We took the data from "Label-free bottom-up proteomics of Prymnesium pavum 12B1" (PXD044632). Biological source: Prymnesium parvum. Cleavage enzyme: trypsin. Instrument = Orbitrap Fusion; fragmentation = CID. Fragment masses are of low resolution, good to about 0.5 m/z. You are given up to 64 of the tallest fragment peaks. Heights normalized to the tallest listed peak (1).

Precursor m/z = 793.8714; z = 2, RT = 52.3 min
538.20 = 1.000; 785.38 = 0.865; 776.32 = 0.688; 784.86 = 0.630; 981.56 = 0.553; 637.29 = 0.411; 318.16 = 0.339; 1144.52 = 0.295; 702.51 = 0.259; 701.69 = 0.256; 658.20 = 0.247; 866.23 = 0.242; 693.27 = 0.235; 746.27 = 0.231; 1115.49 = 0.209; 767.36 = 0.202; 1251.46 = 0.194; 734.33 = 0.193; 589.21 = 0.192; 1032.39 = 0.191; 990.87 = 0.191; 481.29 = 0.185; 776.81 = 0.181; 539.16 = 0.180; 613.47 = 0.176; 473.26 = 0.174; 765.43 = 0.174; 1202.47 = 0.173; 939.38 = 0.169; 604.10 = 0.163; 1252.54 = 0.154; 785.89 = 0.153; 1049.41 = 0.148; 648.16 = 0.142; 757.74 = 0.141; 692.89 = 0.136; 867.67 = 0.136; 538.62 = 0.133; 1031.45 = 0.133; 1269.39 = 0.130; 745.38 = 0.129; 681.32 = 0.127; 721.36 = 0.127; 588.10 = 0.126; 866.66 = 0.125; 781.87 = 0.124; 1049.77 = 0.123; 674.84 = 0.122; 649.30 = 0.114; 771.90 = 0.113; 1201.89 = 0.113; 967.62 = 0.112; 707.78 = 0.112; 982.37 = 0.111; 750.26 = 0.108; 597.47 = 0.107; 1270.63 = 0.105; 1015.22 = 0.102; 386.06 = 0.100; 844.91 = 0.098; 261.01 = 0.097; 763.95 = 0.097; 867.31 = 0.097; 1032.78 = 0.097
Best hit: ALSNGYDTQVGYGGGK
How sure: 0.99
Error: -5.7 ppm; Bond coverage: 10 of 15; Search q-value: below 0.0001; Protein: Bile salt export pump (AB1Y20_017390, A0AB34JN13); Position in protein: 641-656; Organism: Prymnesium parvum; Order not shown by the fragments: A1-N4, G14-K16
Assigned peaks: 538.20 y6+, 784.86 p-H2O++, 981.56 y10+, 637.29 y7+, 318.16 y4+, 1144.52 y11+, 693.27 a7+, 1251.46 b12-H2O+, 589.21 b6-NH3+, 1032.39 b10-NH3+, 481.29 y5+, 765.43 y8+, 1049.41 b10+, 1031.45 b10-H2O+, 721.36 b7+, 982.37 y10+ isotope, 386.06 b4+, 261.01 y3+